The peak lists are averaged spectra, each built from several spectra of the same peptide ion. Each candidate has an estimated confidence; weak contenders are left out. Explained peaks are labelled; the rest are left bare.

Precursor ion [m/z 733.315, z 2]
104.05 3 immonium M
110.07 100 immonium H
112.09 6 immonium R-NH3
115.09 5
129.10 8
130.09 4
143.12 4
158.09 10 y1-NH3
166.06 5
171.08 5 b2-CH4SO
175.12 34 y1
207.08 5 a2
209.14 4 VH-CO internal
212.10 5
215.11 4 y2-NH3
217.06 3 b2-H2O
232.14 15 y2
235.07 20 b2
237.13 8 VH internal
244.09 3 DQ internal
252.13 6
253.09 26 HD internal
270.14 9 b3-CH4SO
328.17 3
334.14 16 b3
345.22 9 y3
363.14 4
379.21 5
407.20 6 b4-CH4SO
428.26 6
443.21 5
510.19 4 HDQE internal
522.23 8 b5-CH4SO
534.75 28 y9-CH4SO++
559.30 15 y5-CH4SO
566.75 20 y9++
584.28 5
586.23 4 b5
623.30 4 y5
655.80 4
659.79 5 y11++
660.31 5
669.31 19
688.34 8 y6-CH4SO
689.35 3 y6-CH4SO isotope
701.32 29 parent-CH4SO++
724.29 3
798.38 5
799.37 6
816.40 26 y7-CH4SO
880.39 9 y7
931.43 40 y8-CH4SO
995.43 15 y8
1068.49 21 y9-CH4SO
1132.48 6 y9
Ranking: {"M(+15.99)SVHDQEM(+15.99)MIGR": "favoured", "M(+15.99)SVHDQEMM(+15.99)IGR": "outside chance"}
The doubt is over which residue is modified.

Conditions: The biological material was derived from Escherichia coli. Ions fragmented via HCD.